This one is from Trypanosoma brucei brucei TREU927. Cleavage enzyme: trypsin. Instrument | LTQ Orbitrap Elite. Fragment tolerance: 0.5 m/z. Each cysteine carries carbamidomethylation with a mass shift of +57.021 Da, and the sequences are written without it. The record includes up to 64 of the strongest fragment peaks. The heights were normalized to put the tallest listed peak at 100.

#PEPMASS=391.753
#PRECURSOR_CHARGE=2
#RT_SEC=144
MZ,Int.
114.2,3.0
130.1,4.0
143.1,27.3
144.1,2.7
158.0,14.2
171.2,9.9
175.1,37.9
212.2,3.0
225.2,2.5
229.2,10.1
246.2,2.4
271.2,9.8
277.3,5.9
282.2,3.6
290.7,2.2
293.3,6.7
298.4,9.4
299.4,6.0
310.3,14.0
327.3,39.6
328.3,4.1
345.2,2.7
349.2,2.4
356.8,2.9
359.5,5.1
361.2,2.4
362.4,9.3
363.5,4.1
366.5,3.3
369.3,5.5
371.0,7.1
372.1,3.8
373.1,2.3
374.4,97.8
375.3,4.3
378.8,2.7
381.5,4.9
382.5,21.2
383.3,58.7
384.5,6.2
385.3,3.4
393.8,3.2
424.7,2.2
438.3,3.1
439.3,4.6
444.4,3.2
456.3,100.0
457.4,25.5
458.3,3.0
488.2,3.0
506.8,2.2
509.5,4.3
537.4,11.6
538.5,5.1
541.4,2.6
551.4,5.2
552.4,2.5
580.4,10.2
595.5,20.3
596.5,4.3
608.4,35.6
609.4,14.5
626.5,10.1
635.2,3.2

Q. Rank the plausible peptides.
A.
1) GLRPIAR [near certain]

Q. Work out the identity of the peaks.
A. 143.1 a2, 158.0 y1-NH3, 171.2 b2, 175.1 y1, 246.2 y2, 310.3 b3-NH3, 327.3 b3, 439.3 y4-NH3, 456.3 y4, 457.4 y4 isotope, 537.4 b5, 538.5 b5 isotope, 580.4 a6, 595.5 y5-NH3, 596.5 y5-NH3 isotope, 608.4 b6, 609.4 b6 isotope